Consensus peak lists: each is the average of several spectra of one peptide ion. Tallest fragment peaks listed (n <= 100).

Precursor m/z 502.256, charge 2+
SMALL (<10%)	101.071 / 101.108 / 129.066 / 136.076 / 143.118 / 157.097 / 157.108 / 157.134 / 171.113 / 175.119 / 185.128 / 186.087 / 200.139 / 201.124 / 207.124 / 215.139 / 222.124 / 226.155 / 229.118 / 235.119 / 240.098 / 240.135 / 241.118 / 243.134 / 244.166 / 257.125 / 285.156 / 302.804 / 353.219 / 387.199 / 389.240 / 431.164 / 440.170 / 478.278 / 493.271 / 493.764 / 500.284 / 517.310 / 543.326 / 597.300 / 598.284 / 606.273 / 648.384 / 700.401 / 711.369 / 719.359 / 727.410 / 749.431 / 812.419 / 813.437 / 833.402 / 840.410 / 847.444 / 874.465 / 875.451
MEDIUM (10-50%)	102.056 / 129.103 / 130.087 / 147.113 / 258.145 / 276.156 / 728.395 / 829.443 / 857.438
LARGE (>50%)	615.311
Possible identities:
- GINISQDEK	0.99
Theoretical neutral mass: 1002.4982 Da | Cleavages seen: 5 of 8
Identified fragments:
| m/z | ion |
|---|---|
| 101.071 | Q immonium |
| 101.108 | K immonium |
| 102.056 | E immonium |
| 129.103 | y1-H2O |
| 130.087 | y1-NH3 |
| 143.118 | a2 |
| 147.113 | y1 |
| 171.113 | b2 |
| 258.145 | y2-H2O |
| 276.156 | y2 |
| 285.156 | b3 |
| 606.273 | y5 |
| 719.359 | y6 |
| 833.402 | y7 |

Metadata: Material from Escherichia coli was analysed. Fragmented by HCD.